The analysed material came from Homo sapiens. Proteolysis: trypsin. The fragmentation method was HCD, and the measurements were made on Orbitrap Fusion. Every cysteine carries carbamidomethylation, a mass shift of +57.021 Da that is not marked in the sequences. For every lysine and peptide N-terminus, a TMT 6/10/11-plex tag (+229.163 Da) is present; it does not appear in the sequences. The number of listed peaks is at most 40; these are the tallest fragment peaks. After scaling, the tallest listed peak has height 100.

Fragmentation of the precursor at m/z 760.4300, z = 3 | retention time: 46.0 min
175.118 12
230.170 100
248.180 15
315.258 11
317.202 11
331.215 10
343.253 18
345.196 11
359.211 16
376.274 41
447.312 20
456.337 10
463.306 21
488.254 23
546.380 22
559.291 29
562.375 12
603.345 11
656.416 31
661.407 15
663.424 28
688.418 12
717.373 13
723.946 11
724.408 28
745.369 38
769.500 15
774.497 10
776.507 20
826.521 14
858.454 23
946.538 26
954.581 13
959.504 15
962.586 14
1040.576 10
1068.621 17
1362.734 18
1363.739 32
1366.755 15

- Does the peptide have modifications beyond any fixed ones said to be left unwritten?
  None.

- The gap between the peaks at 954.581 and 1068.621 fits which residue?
  The observed gap, 114.040, agrees with the residue mass of asparagine (N), 114.043.

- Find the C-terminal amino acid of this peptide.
  Lysine (K)

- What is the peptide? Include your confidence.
  IIAEIGQNHQGDLDVAK (99%)

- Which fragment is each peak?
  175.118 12 ?
230.170 100 tag ion
248.180 15 ?
315.258 11 a1
317.202 11 ?
331.215 10 ?
343.253 18 b1
345.196 11 ?
359.211 16 ?
376.274 41 y1
447.312 20 y2
456.337 10 b2
463.306 21 ?
488.254 23 ?
546.380 22 y3
559.291 29 ?
562.375 12 ?
603.345 11 b9^2
656.416 31 b4
661.407 15 y4
663.424 28 ?
688.418 12 ?
717.373 13 ?
723.946 11 ?
724.408 28 ?
745.369 38 ?
769.500 15 b5
774.497 10 y5
776.507 20 ?
826.521 14 b6
858.454 23 b14-H2O^2
946.538 26 y7
954.581 13 b7
959.504 15 ?
962.586 14 ?
1040.576 10 ?
1068.621 17 b8
1362.734 18 ?
1363.739 32 ?
1366.755 15 ?